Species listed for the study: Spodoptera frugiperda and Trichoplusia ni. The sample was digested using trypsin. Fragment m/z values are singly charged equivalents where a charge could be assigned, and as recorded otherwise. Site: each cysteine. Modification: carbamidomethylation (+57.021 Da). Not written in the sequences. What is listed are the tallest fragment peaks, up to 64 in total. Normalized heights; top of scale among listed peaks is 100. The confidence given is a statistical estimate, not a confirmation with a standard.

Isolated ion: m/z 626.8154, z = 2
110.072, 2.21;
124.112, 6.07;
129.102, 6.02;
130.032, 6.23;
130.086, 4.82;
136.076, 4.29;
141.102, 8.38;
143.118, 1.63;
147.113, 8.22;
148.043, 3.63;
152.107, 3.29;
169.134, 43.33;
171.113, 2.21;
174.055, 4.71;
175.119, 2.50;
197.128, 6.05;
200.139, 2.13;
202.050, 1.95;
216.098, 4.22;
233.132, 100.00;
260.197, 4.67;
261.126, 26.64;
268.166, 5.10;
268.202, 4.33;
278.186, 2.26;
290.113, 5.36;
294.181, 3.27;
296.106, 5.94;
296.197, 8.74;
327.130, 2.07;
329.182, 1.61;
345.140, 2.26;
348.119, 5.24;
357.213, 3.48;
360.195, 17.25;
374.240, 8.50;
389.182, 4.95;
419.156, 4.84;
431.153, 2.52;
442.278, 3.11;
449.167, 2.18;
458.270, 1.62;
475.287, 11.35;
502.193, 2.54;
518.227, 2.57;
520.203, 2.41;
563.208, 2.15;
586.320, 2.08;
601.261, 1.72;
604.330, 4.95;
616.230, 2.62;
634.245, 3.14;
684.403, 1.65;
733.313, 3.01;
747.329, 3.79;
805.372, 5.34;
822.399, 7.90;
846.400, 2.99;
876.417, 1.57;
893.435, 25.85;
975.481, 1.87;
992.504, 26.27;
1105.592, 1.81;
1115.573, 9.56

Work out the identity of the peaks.
147.11 (y1 +K) | 260.20 (y2 +I) | 374.24 (y3 +N) | 475.29 (y4 +T) | 604.33 (y5 +E) | 822.40 (y6 +W[Dioxidation]) | 893.44 (y7 +A) | 992.50 (y8 +V) | 1105.59 (y9 +I) | 261.13 (b2 +M[Oxidation]I) | 360.20 (b3 +V) | 129.10 (y1-18) | 130.09 (y1-17) | 357.21 (y3-17) | 586.32 (y5-18) | 805.37 (y6-17) | 876.42 (y7-17) | 975.48 (y8-17) | 197.13 (b2-64) | 296.20 (b3-64) | 233.13 (a2) | 143.12 (int. VA-28) | 171.11 (int. VA) | 216.10 (int. TN) | 290.11 (int. AW[Dioxidation]) | 327.13 (int. ETN-18) | 329.18 (int. TNI) | 345.14 (int. ETN) | 348.12 (int. W[Dioxidation]E) | 389.18 (int. VAW[Dioxidation]) | 419.16 (int. AW[Dioxidation]E) | 431.15 (int. W[Dioxidation]ET-18) | 449.17 (int. W[Dioxidation]ET) | 518.23 (int. VAW[Dioxidation]E) | 520.20 (int. AW[Dioxidation]ET) | 563.21 (int. W[Dioxidation]ETN)

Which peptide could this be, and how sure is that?
- M[Oxidation]IVAW[Dioxidation]ETNIK | fairly confident, 90%